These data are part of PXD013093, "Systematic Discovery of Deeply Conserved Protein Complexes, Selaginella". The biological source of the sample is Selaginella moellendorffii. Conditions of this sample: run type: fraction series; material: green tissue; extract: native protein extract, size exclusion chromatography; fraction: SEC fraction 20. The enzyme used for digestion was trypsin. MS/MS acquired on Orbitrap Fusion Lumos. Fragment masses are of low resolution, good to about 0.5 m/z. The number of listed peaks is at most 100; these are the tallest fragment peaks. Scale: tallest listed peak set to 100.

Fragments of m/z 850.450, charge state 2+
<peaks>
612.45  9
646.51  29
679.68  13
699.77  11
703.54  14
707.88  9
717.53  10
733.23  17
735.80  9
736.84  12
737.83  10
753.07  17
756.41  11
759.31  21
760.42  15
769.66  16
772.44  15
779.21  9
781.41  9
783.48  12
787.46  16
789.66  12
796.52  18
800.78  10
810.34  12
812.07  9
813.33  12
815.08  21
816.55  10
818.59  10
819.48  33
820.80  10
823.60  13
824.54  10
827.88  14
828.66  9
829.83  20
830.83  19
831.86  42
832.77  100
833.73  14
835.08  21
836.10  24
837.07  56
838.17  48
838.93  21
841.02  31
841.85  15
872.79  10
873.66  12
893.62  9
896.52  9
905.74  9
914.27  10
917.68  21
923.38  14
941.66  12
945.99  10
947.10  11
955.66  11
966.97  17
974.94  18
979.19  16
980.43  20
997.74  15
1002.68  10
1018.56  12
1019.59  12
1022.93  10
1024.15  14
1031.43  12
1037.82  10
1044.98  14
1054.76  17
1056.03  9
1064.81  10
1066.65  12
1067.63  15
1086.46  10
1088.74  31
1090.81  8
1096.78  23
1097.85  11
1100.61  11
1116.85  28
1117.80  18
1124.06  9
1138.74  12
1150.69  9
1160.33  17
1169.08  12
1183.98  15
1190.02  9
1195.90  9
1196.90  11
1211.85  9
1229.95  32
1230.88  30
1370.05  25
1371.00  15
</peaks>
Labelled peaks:
646.51	y5+
872.79	y7+
1116.85	y9+
1229.95	y10+
941.66	b9+
1054.76	b10+
1183.98	b11+
1370.05	b12+
1037.82	b10-NH3+
841.02	prec-H2O++
1117.80	y9+ 13C
1230.88	y10+ 13C
1371.00	b12+ 13C
Candidate sequences:
1. GVSNIIDEILEWSPK, probability 0.90
Mods: none | Calculated monoisotopic mass: 1698.8829 Da